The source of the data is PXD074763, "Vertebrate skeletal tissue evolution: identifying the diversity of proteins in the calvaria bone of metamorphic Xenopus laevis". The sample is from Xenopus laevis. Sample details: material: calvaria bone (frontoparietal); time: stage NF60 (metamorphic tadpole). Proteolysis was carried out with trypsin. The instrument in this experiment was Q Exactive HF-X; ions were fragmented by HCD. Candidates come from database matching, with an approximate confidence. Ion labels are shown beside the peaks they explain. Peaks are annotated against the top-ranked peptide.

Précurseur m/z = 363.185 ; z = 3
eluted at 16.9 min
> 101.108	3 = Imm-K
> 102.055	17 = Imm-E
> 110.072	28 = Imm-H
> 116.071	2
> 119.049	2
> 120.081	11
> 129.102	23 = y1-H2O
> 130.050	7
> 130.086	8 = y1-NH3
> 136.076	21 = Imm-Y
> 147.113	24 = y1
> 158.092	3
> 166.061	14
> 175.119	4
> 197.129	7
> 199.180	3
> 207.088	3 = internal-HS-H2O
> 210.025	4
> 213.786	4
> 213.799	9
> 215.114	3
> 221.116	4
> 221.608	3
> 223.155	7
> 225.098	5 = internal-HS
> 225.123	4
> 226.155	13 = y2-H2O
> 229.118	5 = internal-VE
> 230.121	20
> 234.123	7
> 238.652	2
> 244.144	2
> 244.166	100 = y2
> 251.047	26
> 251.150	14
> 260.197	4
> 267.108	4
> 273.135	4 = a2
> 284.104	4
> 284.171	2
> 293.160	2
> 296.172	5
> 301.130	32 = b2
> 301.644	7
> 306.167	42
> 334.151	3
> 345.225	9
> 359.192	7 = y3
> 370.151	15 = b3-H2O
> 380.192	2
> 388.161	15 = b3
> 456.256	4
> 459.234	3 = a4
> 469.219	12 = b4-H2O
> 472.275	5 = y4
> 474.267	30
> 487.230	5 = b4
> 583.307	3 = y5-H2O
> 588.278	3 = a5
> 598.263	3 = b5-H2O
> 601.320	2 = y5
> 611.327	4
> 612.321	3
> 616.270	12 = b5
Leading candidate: YHSVELDPK
Probability correct: 99%
Modified residues: none | Calculated monoisotopic mass: 1086.5346 Da | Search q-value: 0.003 | Order taken from the database: Y1-H2